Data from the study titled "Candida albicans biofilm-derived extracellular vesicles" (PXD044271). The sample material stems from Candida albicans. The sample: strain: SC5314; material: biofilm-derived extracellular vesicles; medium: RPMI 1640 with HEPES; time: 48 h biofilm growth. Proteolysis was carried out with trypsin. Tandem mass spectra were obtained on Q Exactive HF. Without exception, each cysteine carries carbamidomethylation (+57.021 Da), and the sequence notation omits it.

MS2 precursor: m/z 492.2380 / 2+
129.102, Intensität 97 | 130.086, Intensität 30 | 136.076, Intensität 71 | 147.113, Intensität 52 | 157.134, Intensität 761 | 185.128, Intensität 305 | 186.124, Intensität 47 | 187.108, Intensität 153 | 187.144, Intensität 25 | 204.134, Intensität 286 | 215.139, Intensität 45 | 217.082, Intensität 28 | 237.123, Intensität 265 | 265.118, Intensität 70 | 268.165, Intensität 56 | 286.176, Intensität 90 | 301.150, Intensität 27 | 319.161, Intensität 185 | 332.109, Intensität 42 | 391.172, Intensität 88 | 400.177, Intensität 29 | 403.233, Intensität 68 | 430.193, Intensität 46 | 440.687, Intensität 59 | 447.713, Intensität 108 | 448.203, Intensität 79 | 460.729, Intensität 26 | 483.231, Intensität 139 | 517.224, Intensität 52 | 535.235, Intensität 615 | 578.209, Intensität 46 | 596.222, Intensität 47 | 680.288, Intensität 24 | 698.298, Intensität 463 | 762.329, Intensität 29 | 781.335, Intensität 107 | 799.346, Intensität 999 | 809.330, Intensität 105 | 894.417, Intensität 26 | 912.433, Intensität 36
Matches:
1. ALTYSEDGK [0.99]
Molecular formula: C42H66N10O17
Protein match: Pbr1p (PBR1, Q5AAN7)
Protein's organism: Candida albicans
Marked peaks:
129.102 → y1-H2O
130.086 → y1-NH3
136.076 → immonium Y
147.113 → y1
157.134 → a2
185.128 → b2
186.124 → y2-H2O
187.108 → y2-NH3
187.144 → int LT-CO
204.134 → y2
215.139 → int LT
217.082 → int SE
237.123 → int TY-CO
265.118 → int TY
268.165 → b3-H2O
286.176 → b3
301.150 → y3-H2O
319.161 → y3
332.109 → int SED
391.172 → y7-H2O²⁺
400.177 → y7²⁺
430.193 → y4-H2O
447.713 → y8-H2O²⁺
448.203 → y4
483.231 → precursor-H2O²⁺
517.224 → y5-H2O
535.235 → y5
680.288 → y6-H2O
698.298 → y6
762.329 → b7-H2O
781.335 → y7-H2O
799.346 → y7
894.417 → y8-H2O
912.433 → y8